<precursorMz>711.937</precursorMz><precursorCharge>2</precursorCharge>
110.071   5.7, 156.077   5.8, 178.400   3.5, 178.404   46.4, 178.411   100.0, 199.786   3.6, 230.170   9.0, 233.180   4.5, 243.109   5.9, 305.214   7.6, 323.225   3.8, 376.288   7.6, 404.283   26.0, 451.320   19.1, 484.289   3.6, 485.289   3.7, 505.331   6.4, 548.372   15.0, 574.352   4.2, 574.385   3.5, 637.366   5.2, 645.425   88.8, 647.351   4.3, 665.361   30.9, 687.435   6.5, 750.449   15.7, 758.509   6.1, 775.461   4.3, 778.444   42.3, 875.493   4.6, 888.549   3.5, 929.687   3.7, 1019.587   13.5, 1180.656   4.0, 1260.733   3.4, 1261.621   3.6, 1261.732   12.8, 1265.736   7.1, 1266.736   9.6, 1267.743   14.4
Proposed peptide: (tmtpro)-VTC(cam)LPPK(tmtpro) - secure
Calculated mass: 1421.8562 Da
Bond coverage: 6 of 6
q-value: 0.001
Protein: Inactive tyrosine-protein kinase 7 (PTK7, Q13308)
Protein positions: 341-347
Protein's organism: Homo sapiens
Measured neutral mass: 1421.859 Da
Order taken from the database: none
Peak labels: {"305.21": "cleaved tag", "376.29": "a(1)", "404.28": "b(1)", "451.32": "y(1)", "505.33": "b(2)", "548.37": "y(2)", "637.37": "a(3)", "645.43": "y(3)", "647.35": "b(3)-H2O", "665.36": "b(3)", "750.45": "a(4)", "758.51": "y(4)", "778.44": "b(4)", "875.49": "b(5)", "1019.59": "y(6)"}

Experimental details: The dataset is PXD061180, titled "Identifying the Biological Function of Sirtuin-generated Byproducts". Taxonomy: Homo sapiens. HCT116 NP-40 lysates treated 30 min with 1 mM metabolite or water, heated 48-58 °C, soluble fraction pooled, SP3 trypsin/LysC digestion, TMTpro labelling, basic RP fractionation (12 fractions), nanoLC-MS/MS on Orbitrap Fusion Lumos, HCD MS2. Sample conditions: strain: HCT116; material: cell lysate; extract: soluble fraction after 48-58 °C heat gradient; multiplexed treatments: water control, O-acetyl-ADP-ribose, ADP-ribose, nicotinamide, NAD, AMP (1 mM each). Proteolysis was carried out with trypsin. Spectra were recorded on Orbitrap Fusion Lumos using HCD fragmentation.